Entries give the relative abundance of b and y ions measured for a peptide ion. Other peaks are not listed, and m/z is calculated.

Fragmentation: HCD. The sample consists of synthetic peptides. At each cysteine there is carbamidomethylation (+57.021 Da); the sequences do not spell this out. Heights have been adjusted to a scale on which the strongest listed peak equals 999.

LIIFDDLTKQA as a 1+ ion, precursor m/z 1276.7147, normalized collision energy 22
	peak 227.1754 / 31 "b2"
	peak 340.2595 / 32 "b3"
	peak 346.2085 / 109 "y3"
	peak 447.2562 / 129 "y4"
	peak 560.3402 / 131 "y5"
	peak 675.3672 / 198 "y6"
	peak 717.3818 / 243 "b6"
	peak 790.3941 / 77 "y7"
	peak 830.4658 / 269 "b7"
	peak 931.5135 / 459 "b8"
	peak 937.4625 / 117 "y8"
	peak 1050.5466 / 100 "y9"
	peak 1059.6085 / 679 "b9"
	peak 1187.6670 / 999 "b10"

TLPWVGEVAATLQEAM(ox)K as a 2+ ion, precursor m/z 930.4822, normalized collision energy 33
	peak 147.1128 / 64 "y1"
	peak 215.1390 / 191 "b2"
	peak 294.1482 / 147 "y2"
	peak 312.1918 / 107 "b3"
	peak 365.1853 / 204 "y3"
	peak 454.2313 / 32 "y8++"
	peak 494.2279 / 230 "y4"
	peak 498.2711 / 93 "b4"
	peak 539.2841 / 10 "y10++"
	peak 597.3395 / 94 "b5"
	peak 622.2865 / 229 "y5"
	peak 654.3610 / 16 "b6"
	peak 735.3705 / 179 "y6"
	peak 774.8900 / 26 "y14++"
	peak 783.4036 / 45 "b7"
	peak 823.4163 / 531 "y15++"
	peak 836.4182 / 325 "y7"
	peak 882.4720 / 15 "b8"
	peak 907.4553 / 426 "y8"
	peak 953.5091 / 12 "b9"
	peak 978.4924 / 676 "y9"
	peak 1024.5463 / 27 "b10"
	peak 1077.5609 / 361 "y10"
	peak 1206.6035 / 131 "y11"
	peak 1263.6249 / 999 "y12"
	peak 1362.6934 / 487 "y13"
	peak 1548.7727 / 69 "y14"
	peak 1645.8254 / 34 "y15"

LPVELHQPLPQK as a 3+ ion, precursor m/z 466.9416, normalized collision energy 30
	peak 147.1128 / 165 "y1"
	peak 211.1441 / 140 "b2"
	peak 275.1714 / 85 "y2"
	peak 291.6841 / 94 "y5++"
	peak 372.2242 / 999 "y3"
	peak 409.2320 / 88 "b7++"
	peak 424.2429 / 151 "y7++"
	peak 439.2551 / 107 "b4"
	peak 457.7584 / 179 "b8++"
	peak 480.7849 / 105 "y8++"
	peak 485.3082 / 38 "y4"
	peak 545.3062 / 195 "y9++"
	peak 582.3610 / 737 "y5"
	peak 594.8404 / 460 "y10++"
	peak 643.3668 / 768 "y11++"
	peak 689.3981 / 125 "b6"
	peak 710.4196 / 38 "y6"
	peak 817.4567 / 176 "b7"
	peak 847.4785 / 140 "y7"
	peak 914.5094 / 221 "b8"
	peak 960.5625 / 74 "y8"
	peak 1089.6051 / 87 "y9"

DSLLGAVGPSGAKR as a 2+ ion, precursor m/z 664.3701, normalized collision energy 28
	peak 175.1190 / 58 "y1"
	peak 203.0663 / 45 "b2"
	peak 303.2139 / 15 "y2"
	peak 316.1503 / 440 "b3"
	peak 336.6930 / 13 "y7++"
	peak 386.2272 / 22 "y8++"
	peak 421.7458 / 29 "y9++"
	peak 429.2344 / 119 "b4"
	peak 431.2725 / 15 "y4"
	peak 450.2565 / 210 "y10++"
	peak 486.2558 / 62 "b5"
	peak 506.7986 / 284 "y11++"
	peak 518.3045 / 9 "y5"
	peak 557.2930 / 256 "b6"
	peak 563.3406 / 117 "y12++"
	peak 606.8566 / 110 "y13++"
	peak 615.3573 / 270 "y6"
	peak 656.3614 / 113 "b7"
	peak 672.3787 / 999 "y7"
	peak 713.3828 / 36 "b8"
	peak 771.4471 / 470 "y8"
	peak 842.4843 / 191 "y9"
	peak 899.5057 / 880 "y10"
	peak 1012.5898 / 199 "y11"
	peak 1025.5262 / 7 "b12"
	peak 1125.6738 / 9 "y12"

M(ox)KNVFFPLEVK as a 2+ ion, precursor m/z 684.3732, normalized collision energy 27
	peak 147.1128 / 650 "y1"
	peak 246.1812 / 753 "y2"
	peak 276.1376 / 909 "b2"
	peak 375.2238 / 126 "y3"
	peak 390.1806 / 387 "b3"
	peak 440.2524 / 32 "y7++"
	peak 440.7229 / 60 "b7++"
	peak 488.3079 / 26 "y4"
	peak 489.2490 / 379 "b4"
	peak 497.2650 / 50 "b8++"
	peak 561.7863 / 115 "b9++"
	peak 585.3607 / 979 "y5"
	peak 610.8555 / 107 "y10++"
	peak 636.3174 / 206 "b5"
	peak 732.4291 / 552 "y6"
	peak 783.3858 / 413 "b6"
	peak 879.4974 / 956 "y7"
	peak 978.5659 / 434 "y8"
	peak 1092.6088 / 999 "y9"
	peak 1122.5652 / 246 "b9"
	peak 1220.7037 / 36 "y10"
	peak 1221.6337 / 112 "b10"

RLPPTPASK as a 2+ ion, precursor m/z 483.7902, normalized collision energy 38
	peak 147.1128 / 325 "y1"
	peak 232.6526 / 29 "b4++"
	peak 234.1448 / 593 "y2"
	peak 270.1924 / 278 "b2"
	peak 283.1765 / 38 "b5++"
	peak 305.1819 / 77 "y3"
	peak 331.7029 / 18 "b6++"
	peak 349.1976 / 24 "y7++"
	peak 367.2452 / 64 "b3"
	peak 402.2347 / 368 "y4"
	peak 503.2824 / 23 "y5"
	peak 565.3456 / 999 "b5"
	peak 600.3351 / 40 "y6"
	peak 662.3984 / 55 "b6"
	peak 697.3879 / 146 "y7"
	peak 733.4355 / 276 "b7"
	peak 820.4676 / 134 "b8"

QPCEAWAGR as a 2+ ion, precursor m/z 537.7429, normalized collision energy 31
	peak 175.1190 / 240 "y1"
	peak 226.1186 / 12 "b2"
	peak 232.1404 / 363 "y2"
	peak 303.1775 / 741 "y3"
	peak 425.1872 / 95 "y7++"
	peak 473.7136 / 185 "y8++"
	peak 489.2568 / 982 "y4"
	peak 560.2939 / 999 "y5"
	peak 689.3365 / 469 "y6"
	peak 849.3672 / 977 "y7"
	peak 900.3669 / 34 "b8"
	peak 946.4200 / 62 "y8"

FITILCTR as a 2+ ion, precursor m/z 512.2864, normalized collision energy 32
	peak 175.1190 / 25 "y1"
	peak 261.1598 / 163 "b2"
	peak 275.1443 / 6 "y4++"
	peak 276.1666 / 19 "y2"
	peak 331.6863 / 6 "y5++"
	peak 362.2074 / 59 "b3"
	peak 382.2102 / 4 "y6++"
	peak 436.1973 / 96 "y3"
	peak 438.7522 / 1 "y7++"
	peak 475.2915 / 5 "b4"
	peak 549.2814 / 322 "y4"
	peak 662.3654 / 181 "y5"
	peak 763.4131 / 999 "y6"
	peak 876.4971 / 35 "y7"

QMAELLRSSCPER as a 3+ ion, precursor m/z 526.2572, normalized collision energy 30
	peak 175.1190 / 105 "y1"
	peak 260.1064 / 135 "b2"
	peak 304.1616 / 7 "y2"
	peak 331.1435 / 6 "b3"
	peak 401.2143 / 88 "y3"
	peak 446.2087 / 112 "y7++"
	peak 502.7507 / 317 "y8++"
	peak 559.2928 / 600 "y9++"
	peak 561.2449 / 30 "y4"
	peak 623.8141 / 402 "y10++"
	peak 648.2770 / 11 "y5"
	peak 659.3326 / 999 "y11++"
	peak 724.8528 / 176 "y12++"
	peak 735.3090 / 70 "y6"

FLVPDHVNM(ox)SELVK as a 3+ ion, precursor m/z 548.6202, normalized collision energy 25
	peak 147.1128 / 52 "y1"
	peak 246.1812 / 29 "y2"
	peak 261.1598 / 999 "b2"
	peak 355.1870 / 8 "b6++"
	peak 359.2653 / 17 "y3"
	peak 360.2282 / 100 "b3"
	peak 361.6913 / 1 "y6++"
	peak 404.7213 / 4 "b7++"
	peak 418.7128 / 1 "y7++"
	peak 457.2809 / 1 "b4"
	peak 461.7427 / 1 "b8++"
	peak 468.2469 / 4 "y8++"
	peak 488.3079 / 3 "y4"
	peak 535.2604 / 1 "b9++"
	peak 536.7764 / 87 "y9++"
	peak 572.3079 / 1 "b5"
	peak 575.3399 / 6 "y5"
	peak 578.7764 / 1 "b10++"
	peak 594.2899 / 31 "y10++"
	peak 642.8163 / 915 "y11++"
	peak 692.3505 / 859 "y12++"
	peak 699.8397 / 1 "b12++"
	peak 709.3668 / 3 "b6"
	peak 722.3753 / 4 "y6"
	peak 748.8925 / 89 "y13++"
	peak 808.4352 / 1 "b7"
	peak 836.4182 / 25 "y7"
	peak 935.4866 / 10 "y8"
	peak 1072.5455 / 5 "y9"
	peak 1156.5455 / 1 "b10"
	peak 1187.5725 / 4 "y10"
	peak 1284.6252 / 3 "y11"

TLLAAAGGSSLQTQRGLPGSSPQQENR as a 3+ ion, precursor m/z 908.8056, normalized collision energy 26
	peak 175.1190 / 17 "y1"
	peak 215.1390 / 726 "b2"
	peak 289.1619 / 48 "y2"
	peak 328.2231 / 470 "b3"
	peak 386.1908 / 18 "y6++"
	peak 399.2602 / 268 "b4"
	peak 418.2045 / 11 "y3"
	peak 429.7068 / 5 "y7++"
	peak 470.2973 / 231 "b5"
	peak 541.3344 / 141 "b6"
	peak 546.2631 / 8 "y4"
	peak 550.2599 / 348 "y10++"
	peak 598.3559 / 39 "b7"
	peak 606.8020 / 7 "y11++"
	peak 655.3774 / 25 "b8"
	peak 713.3633 / 33 "y13++"
	peak 728.3994 / 9 "b15++"
	peak 742.4094 / 21 "b9"
	peak 756.9101 / 42 "b16++"
	peak 771.3744 / 57 "y6"
	peak 777.3926 / 18 "y14++"
	peak 813.4521 / 24 "b17++"
	peak 827.9164 / 62 "y15++"
	peak 829.4414 / 8 "b10"
	peak 858.4064 / 21 "y7"
	peak 891.9457 / 70 "y16++"
	peak 942.5255 / 5 "b11"
	peak 945.4385 / 13 "y8"
	peak 948.4877 / 52 "y17++"
	peak 992.0038 / 96 "y18++"
	peak 1002.4599 / 18 "y9"
	peak 1035.5198 / 108 "y19++"
	peak 1064.0305 / 294 "y20++"
	peak 1092.5413 / 999 "y21++"
	peak 1099.5127 / 320 "y10"
	peak 1128.0598 / 726 "y22++"
	peak 1163.5784 / 560 "y23++"
	peak 1199.0969 / 449 "y24++"
	peak 1212.5967 / 5 "y11"
	peak 1255.6389 / 197 "y25++"
	peak 1269.6182 / 14 "y12"
	peak 1299.6903 / 8 "b14"
	peak 1625.8970 / 42 "b17"

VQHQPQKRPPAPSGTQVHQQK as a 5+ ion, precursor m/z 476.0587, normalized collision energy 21
	peak 147.1128 / 92 "y1"
	peak 228.1343 / 963 "b2"
	peak 247.1295 / 64 "b4++"
	peak 270.6481 / 85 "y4++"
	peak 320.1823 / 69 "y5++"
	peak 359.6852 / 48 "b6++"
	peak 365.1932 / 172 "b3"
	peak 370.5281 / 980 "y10+++"
	peak 403.2299 / 115 "y3"
	peak 423.2388 / 809 "b11+++"
	peak 455.5897 / 167 "b12+++"
	peak 463.2462 / 157 "y8++"
	peak 484.6004 / 93 "b13+++"
	peak 493.2518 / 116 "b4"
	peak 503.6075 / 67 "b14+++"
	peak 506.7621 / 375 "y9++"
	peak 537.2901 / 172 "b15+++"
	peak 540.2889 / 247 "y4"
	peak 553.6411 / 216 "y15+++"
	peak 555.2885 / 999 "y10++"
	peak 579.9763 / 179 "b16+++"
	peak 628.6782 / 416 "y17+++"
	peak 634.3546 / 497 "b11++"
	peak 639.3573 / 113 "y5"
	peak 805.4315 / 80 "b15++"

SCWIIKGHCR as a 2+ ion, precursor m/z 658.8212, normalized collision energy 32
	peak 175.1190 / 130 "y1"
	peak 248.0699 / 649 "b2"
	peak 335.1496 / 92 "y2"
	peak 385.7081 / 58 "y6++"
	peak 434.1493 / 643 "b3"
	peak 442.2502 / 96 "y7++"
	peak 472.2085 / 60 "y3"
	peak 529.2300 / 722 "y4"
	peak 535.2899 / 289 "y8++"
	peak 547.2333 / 257 "b4"
	peak 615.3052 / 153 "y9++"
	peak 657.3250 / 759 "y5"
	peak 770.4090 / 999 "y6"
	peak 845.4338 / 30 "b7"
	peak 883.4930 / 544 "y7"
	peak 1069.5724 / 371 "y8"